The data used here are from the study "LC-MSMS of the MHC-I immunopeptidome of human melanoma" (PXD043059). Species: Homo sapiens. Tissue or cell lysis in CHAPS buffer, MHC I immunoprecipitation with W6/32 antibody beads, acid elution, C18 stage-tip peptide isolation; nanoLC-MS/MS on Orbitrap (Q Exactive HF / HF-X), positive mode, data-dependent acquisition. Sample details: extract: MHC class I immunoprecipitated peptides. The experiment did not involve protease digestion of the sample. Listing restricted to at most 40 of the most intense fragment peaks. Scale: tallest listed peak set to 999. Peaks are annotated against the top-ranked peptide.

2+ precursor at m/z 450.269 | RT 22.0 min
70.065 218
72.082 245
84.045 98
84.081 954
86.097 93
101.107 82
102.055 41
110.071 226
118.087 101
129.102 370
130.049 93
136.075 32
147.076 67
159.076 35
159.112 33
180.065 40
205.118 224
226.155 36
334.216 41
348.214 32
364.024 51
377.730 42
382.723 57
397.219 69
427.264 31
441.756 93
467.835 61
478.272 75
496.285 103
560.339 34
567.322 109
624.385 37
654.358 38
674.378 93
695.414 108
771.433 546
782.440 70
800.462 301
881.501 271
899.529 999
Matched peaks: Imm-P (70.065); Imm-V (72.082); Imm-K-NH3 (84.081); a1 (101.107); y1 (118.087); y2 (205.118); b2 (226.155); b7²⁺ (348.214); b8-H2O²⁺ (382.723); b4 (397.219); parent-NH3²⁺ (441.756); PNGKV internal (496.285); y6 (560.339); PNGKVA internal (567.322); b6 (624.385); y7 (674.378); b7 (695.414); y8 (771.433); parent (899.529)
Best hit: KPNGKVASV
Confidence: 98%
Other contenders: none found
Modifications: none
Calculated mass: 898.5236 Da
From protein: Asparagine synthetase [glutamine-hydrolyzing] (ASNS, P08243)
Protein positions: 191-199
Precursor neutral mass: 898.523 Da